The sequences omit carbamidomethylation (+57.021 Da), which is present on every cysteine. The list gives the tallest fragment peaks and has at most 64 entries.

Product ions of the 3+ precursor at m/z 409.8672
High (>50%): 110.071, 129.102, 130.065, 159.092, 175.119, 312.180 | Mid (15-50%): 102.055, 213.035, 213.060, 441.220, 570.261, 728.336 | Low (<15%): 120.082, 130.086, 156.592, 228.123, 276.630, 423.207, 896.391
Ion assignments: y1 +R (175.119), y2 +H (312.180), y2++ (156.592), y3 +E (441.220), y4 +E (570.261), y6 +GT (728.336), y3-H2O (423.207), y4-H2O++ (276.630), y7-H2O (896.391), E immonium (102.055), H immonium (110.071), W immonium (159.092)
Proposed sequence: KGGAWGTEEHR (99%)
PTMs: none
Chemical formula: C52H78N18O17
Error: +0.4 ppm
Species: Dreissena polymorpha
Measured neutral mass: 1226.580 Da
Residues the ladder does not order: K1-W5, G6-T7

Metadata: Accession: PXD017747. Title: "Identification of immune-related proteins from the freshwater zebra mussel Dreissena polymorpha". This sample is of Dreissena polymorpha origin. Peptides were produced with trypsin as the protease. Which instrument? Q Exactive HF.